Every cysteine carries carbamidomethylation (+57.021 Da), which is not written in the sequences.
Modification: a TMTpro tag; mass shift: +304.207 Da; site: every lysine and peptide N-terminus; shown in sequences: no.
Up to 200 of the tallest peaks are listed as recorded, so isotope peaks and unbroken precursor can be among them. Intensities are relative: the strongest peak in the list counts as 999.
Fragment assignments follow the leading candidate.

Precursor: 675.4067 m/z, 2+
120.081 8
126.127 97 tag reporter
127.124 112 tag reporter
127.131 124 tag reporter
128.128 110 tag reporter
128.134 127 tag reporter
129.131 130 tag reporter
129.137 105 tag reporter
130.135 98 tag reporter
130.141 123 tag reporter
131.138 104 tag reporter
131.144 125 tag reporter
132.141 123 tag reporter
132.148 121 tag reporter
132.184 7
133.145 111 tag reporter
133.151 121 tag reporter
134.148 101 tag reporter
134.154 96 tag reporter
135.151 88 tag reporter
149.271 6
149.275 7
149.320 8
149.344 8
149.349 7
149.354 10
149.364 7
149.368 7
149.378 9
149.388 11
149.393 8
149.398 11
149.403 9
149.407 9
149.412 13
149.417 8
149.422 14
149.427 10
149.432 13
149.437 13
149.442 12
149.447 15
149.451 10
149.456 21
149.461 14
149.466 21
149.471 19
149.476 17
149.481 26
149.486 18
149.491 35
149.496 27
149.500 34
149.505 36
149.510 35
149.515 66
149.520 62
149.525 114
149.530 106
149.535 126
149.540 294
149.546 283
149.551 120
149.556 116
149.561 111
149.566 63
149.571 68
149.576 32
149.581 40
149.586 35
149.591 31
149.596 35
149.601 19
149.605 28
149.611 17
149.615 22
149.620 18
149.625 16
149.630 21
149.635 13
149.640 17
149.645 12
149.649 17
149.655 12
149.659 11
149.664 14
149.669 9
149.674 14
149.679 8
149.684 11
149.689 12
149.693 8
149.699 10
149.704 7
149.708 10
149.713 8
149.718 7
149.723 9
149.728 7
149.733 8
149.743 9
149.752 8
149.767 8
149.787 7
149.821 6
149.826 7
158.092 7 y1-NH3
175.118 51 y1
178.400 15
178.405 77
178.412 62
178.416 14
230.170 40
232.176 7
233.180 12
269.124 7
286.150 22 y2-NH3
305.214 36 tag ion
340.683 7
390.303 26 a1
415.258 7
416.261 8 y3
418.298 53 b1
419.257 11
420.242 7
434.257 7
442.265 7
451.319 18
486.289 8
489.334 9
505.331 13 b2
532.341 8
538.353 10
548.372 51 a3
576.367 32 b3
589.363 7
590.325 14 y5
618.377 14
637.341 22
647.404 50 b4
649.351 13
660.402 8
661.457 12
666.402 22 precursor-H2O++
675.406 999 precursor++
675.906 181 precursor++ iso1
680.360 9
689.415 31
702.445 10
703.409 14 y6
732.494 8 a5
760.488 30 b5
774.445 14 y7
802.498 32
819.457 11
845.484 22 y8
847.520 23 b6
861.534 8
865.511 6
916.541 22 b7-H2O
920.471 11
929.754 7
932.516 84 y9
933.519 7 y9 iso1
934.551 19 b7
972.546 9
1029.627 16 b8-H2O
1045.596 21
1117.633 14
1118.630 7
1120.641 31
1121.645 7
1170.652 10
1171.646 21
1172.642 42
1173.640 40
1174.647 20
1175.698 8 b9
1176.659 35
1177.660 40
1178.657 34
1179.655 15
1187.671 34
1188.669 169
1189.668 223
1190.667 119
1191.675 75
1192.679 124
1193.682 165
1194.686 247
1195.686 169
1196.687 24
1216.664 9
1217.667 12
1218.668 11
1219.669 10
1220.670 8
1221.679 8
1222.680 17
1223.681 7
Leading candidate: LSAALSSLQR (probable, 90%)
PTMs: only the fixed ones
Elemental formula: C52[13C]7H105N15[15N]2O18
Calculated mass: 1348.7999 Da
Mass error: -0.8 ppm
Cleavages seen: 8 of 9
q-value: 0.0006
From protein: Calmodulin-regulated spectrin-associated protein 3 (CAMSAP3, Q9P1Y5)
Protein positions: 706-715
Species: Homo sapiens
Observed mass: 1348.799 Da

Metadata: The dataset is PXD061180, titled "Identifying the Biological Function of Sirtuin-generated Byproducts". Organism(s): Homo sapiens. Enzyme: trypsin. The peptide ions were fragmented by HCD; the mass spectrometer was Orbitrap Fusion Lumos.